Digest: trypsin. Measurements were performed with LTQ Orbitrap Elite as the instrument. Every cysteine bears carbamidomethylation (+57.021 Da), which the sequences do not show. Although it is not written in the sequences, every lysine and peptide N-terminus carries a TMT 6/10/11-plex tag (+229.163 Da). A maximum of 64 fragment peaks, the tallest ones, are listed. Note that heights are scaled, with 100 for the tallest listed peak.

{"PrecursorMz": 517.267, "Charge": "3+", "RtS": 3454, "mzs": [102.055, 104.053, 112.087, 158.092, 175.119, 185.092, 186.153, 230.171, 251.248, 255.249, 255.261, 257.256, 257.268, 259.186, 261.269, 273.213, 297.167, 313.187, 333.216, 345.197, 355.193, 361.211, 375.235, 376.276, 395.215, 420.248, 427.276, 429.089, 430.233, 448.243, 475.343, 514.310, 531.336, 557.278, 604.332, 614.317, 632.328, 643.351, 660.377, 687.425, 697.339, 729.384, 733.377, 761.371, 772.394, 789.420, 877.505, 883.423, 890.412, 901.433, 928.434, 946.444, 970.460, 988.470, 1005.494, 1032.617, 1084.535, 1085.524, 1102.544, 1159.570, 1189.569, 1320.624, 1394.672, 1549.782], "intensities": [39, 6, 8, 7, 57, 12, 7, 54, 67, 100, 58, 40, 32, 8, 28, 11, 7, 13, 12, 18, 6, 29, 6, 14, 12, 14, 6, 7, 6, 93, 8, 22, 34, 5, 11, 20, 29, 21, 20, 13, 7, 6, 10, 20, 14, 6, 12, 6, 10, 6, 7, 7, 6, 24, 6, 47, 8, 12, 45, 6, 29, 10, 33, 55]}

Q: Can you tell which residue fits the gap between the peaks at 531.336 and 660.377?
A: It works out to 129.041, which fits glutamate (E) (residue mass 129.043).

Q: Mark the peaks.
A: imm(E) at 102.055; imm(M) at 104.053; imm(R-NH3) at 112.087; y1-NH3+ at 158.092; y1+ at 175.119; int SP at 185.092; cleaved tag at 230.171; a1+ at 333.216; b1+ at 361.211; y6++ at 395.215; a2+ at 420.248; y3-NH3+ at 427.276; b2-H2O+ at 430.233; b2+ at 448.243; y4-NH3+ at 514.310; y4+ at 531.336; a4+ at 604.332; b4-H2O+ at 614.317; b4+ at 632.328; y5-NH3+ at 643.351; y5+ at 660.377; a5+ at 733.377; b5+ at 761.371; y6-NH3+ at 772.394; y6+ at 789.420; b6+ at 890.412; y7-NH3+ at 901.433; y8-NH3+ at 988.470; y8+ at 1005.494; y9-H2O+ at 1084.535; y9-NH3+ at 1085.524; y9+ at 1102.544; precursor+ at 1549.782

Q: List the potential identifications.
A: MSPSEEESLRR
Est. probability: 99%

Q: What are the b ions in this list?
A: b1, b2, b4, b5 and b6.